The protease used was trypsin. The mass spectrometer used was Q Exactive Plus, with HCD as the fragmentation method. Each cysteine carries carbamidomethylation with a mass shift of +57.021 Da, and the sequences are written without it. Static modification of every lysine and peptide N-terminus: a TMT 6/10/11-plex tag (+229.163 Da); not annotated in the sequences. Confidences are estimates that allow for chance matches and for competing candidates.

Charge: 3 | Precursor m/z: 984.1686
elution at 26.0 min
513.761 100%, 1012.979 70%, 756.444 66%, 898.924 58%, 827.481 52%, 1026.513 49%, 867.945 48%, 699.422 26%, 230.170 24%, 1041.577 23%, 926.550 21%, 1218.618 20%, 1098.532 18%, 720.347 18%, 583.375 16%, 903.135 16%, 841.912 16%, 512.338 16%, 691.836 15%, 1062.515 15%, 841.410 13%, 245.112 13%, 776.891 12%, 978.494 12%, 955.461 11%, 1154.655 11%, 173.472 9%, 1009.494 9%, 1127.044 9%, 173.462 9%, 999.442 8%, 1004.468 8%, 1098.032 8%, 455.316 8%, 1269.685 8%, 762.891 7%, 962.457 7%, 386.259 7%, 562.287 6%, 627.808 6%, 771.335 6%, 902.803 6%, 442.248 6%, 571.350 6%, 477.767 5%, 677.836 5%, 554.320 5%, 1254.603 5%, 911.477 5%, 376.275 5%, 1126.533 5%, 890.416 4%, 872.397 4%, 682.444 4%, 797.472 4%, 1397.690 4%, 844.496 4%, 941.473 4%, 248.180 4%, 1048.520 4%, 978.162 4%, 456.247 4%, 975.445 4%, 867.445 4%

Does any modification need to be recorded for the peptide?
No, nothing to report.

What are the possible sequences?
NARPNEDPMQGLEDLDVAGPKPE, probability 99%

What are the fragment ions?
230.170	tag ion
245.112	y2
455.316	internal-PK
456.247	b6++
512.338	internal-GPK
513.761	b7++
554.320	b3-NH3
562.287	b8++
571.350	b3
583.375	internal-AGPK
627.808	b9++
691.836	b10++
699.422	y4
720.347	b11++
756.444	y5
776.891	b12++
827.481	y6
841.410	b13++
841.912	b13++ M+1
890.416	b14-NH3++
898.924	b14++
926.550	y7
955.461	b15++
978.162	prec-H2O+++
978.494	prec-NH3+++
1004.468	b16-NH3++
1009.494	b7-NH3
1012.979	b16++
1026.513	b7
1041.577	y8
1062.515	b17++
1098.032	b18++
1098.532	b18++ M+1
1126.533	b19++
1127.044	b19++ M+1
1154.655	y9
1254.603	b9
1269.685	y10

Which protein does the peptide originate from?
Putative cyclophilin protein (CTHT_0002650, G0RZE2, Chaetomium thermophilum), residues 131 to 153.

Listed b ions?
b3, b6, b7, b8, b9, b10, b11, b12, b13, b14, b15, b16, b17, b18 and b19.

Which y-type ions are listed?
y2, y4, y5, y6, y7, y8, y9 and y10.

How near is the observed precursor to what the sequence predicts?
We calculate m/z 984.1709, so the error is -2.3 ppm.